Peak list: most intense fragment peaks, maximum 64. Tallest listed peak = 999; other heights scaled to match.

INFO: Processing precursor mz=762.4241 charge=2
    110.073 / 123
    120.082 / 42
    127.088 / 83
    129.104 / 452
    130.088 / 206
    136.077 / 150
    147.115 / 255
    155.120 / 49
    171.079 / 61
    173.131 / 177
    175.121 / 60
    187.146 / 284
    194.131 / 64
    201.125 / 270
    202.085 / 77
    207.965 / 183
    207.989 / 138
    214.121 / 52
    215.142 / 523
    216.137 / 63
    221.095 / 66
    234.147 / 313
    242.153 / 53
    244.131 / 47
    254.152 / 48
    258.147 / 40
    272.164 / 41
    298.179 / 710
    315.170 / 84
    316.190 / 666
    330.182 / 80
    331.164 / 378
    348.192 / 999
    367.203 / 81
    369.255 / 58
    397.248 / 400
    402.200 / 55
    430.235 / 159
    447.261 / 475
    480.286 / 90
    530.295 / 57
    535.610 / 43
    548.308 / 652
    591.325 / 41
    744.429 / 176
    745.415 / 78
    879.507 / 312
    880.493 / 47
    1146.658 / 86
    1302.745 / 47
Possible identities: unidentified
Neutral mass: 1522.834 Da

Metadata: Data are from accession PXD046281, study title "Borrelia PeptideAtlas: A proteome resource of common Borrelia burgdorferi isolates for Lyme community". The sample comes from Borreliella burgdorferi. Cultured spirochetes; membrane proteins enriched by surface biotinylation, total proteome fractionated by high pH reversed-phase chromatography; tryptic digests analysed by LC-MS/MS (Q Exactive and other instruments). The sample: strain: B31; time: stationary phase; method: Q Exactive.